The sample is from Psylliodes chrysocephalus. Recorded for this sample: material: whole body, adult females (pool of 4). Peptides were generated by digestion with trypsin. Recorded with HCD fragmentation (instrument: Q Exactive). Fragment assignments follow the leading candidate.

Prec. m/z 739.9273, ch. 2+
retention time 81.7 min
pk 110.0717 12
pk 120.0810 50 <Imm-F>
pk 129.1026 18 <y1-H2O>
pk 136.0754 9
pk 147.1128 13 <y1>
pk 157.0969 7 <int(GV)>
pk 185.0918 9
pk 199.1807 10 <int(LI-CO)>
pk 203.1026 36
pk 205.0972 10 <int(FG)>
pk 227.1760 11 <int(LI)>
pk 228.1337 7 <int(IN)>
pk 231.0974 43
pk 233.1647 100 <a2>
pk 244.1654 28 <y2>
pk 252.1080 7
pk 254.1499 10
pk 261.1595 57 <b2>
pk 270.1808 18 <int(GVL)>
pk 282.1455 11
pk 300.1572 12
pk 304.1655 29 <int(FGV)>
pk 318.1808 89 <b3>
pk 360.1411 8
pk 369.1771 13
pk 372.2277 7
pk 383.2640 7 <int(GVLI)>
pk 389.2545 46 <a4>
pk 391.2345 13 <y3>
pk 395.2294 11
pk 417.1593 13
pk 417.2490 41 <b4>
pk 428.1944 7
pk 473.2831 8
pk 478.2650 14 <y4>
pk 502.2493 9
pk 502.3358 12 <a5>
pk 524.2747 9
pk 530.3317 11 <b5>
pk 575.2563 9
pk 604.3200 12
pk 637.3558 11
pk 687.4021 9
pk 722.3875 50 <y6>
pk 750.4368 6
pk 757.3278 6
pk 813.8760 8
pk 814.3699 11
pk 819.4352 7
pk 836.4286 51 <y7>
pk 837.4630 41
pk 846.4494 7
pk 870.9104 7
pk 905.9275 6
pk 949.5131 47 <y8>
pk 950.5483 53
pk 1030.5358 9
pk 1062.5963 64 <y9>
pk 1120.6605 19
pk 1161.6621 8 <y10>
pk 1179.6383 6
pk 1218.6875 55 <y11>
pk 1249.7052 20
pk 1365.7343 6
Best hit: IFGVLINPFSFPK
Certainty: 0.99
Formula: C75H111N15O16 | Mass error: +4.5 ppm | Explained intensity: 64% | Cleavages seen: 10 of 12 | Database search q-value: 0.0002 | Source protein: Enoyl reductase (ER) domain-containing protein (PSYICH_LOCUS8533, A0A9P0CY39) | Organism: Psylliodes chrysocephalus | Neutral mass: 1477.840 Da
Looks chimeric with: TEEGILSILETFK (2+), giving 231.0974 [b2]; 360.1411 [b3]; 395.2294 [y3]; 417.1593 [b4]; 524.2747 [y4]; 637.3558 [y5]; 750.4368 [y6]; 950.5483 [y8]; 1120.6605 [y10]; 1249.7052 [y11]